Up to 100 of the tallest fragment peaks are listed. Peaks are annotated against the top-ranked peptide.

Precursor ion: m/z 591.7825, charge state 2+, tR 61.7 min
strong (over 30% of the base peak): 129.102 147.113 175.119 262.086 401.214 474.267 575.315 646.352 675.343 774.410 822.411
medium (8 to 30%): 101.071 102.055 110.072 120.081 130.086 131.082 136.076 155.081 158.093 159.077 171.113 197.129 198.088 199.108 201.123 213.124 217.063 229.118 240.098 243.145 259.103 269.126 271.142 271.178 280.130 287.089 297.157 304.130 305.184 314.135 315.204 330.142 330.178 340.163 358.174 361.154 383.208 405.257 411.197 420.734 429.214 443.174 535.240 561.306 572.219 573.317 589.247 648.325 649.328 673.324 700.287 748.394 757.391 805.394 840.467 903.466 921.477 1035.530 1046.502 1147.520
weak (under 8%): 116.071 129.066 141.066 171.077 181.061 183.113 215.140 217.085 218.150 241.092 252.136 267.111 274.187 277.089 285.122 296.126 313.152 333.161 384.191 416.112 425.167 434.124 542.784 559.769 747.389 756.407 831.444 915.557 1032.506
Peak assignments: [(822.41, "y6"), (175.12, "y1"), (675.34, "y5"), (262.09, "b2"), (921.48, "y7"), (120.08, "immonium F"), (361.15, "b3"), (198.09, "b2-CH4SO"), (903.47, "y7-H2O"), (297.16, "b3-CH4SO"), (1035.53, "y8"), (158.09, "y1-NH3"), (333.16, "a3"), (274.19, "y2")]
Possible identities:
  M[Oxidation]NVFNTE[Carbamidomethyl]VR, probability 75%

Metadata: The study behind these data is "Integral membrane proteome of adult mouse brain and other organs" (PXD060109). Sample: Mus musculus. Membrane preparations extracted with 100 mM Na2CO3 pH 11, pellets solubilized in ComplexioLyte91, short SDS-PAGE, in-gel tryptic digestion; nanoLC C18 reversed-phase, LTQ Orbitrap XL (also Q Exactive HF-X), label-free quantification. Sample details: genotype: wild type; material: skeletal muscle; extract: integral membrane fraction (carbonate-extracted); time: adult. The peptides come from proteins digested with trypsin.